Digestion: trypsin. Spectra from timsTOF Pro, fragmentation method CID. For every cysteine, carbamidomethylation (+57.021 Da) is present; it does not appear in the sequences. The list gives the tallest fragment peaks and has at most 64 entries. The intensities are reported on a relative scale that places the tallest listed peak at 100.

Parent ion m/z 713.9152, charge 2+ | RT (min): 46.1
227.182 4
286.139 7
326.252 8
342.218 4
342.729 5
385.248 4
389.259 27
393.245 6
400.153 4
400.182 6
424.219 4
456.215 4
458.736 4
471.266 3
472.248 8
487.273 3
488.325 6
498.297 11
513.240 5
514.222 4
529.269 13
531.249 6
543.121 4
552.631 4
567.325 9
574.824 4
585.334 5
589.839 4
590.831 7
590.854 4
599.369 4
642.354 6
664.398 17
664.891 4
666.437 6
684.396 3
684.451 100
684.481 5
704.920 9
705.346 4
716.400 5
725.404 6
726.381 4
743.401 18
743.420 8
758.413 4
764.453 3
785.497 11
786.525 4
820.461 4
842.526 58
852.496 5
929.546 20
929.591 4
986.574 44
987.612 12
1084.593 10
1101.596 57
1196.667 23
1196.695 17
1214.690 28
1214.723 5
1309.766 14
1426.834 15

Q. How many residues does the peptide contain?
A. 14 residues long.

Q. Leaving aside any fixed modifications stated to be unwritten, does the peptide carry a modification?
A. No reportable modification.

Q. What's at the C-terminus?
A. Arginine [R].

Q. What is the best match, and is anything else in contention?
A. VLLDGSGTPVVTLR
Probability: 99%

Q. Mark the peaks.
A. 684.451 (y6), 842.526 (y8), 1101.596 (y11), 986.574 (y10), 1214.690 (y12), 389.259 (y3), 1196.667 (y12-18), 929.546 (y9), 743.401 (b8), 664.398 (y13^2+), 1426.834 (precursor), 1309.766 (y13-18), 498.297 (b5), 785.497 (y7), 567.325 (b6-18), 704.920 (precursor-18^2+), 326.252 (b3), 642.354 (b7), 666.437 (y6-18), 488.325 (y4), 585.334 (b6)

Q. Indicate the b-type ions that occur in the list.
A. b3, b5, b6, b7 and b8.

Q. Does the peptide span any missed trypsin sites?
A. The peptide contains none.